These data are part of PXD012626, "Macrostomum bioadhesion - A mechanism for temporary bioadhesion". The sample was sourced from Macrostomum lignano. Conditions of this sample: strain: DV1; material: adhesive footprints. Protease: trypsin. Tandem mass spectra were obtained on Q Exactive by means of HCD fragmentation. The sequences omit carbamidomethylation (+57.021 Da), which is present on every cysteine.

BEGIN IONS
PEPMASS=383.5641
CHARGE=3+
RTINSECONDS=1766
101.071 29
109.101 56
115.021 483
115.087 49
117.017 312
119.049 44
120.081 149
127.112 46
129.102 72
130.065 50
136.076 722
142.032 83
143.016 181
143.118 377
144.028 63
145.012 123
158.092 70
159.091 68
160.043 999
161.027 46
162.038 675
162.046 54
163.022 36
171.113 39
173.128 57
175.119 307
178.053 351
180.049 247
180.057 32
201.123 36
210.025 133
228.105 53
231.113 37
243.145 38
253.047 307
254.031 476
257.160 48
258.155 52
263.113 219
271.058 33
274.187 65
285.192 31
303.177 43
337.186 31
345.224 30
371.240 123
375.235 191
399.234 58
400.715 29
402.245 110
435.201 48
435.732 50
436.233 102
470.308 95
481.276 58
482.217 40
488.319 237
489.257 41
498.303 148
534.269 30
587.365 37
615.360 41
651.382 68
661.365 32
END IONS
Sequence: KGVNVYLTVR (99%)
Chemical formula: C52H89N15O14 | Theoretical neutral mass: 1147.6713 Da | Error: -0.8 ppm | Share of listed intensity explained: 25% | Bond coverage: 7 of 9 | Order not shown by the fragments: K1-V3
Peak labels:
175.12 → y1
274.19 → y2
375.24 → y3
488.32 → y4
651.38 → y5
285.19 → b3
399.23 → b4
498.30 → b5
661.37 → b6
158.09 → y1-NH3
257.16 → y2-NH3
470.31 → y4-H2O
481.28 → b5-NH3
371.24 → a4
136.08 → imm(Y)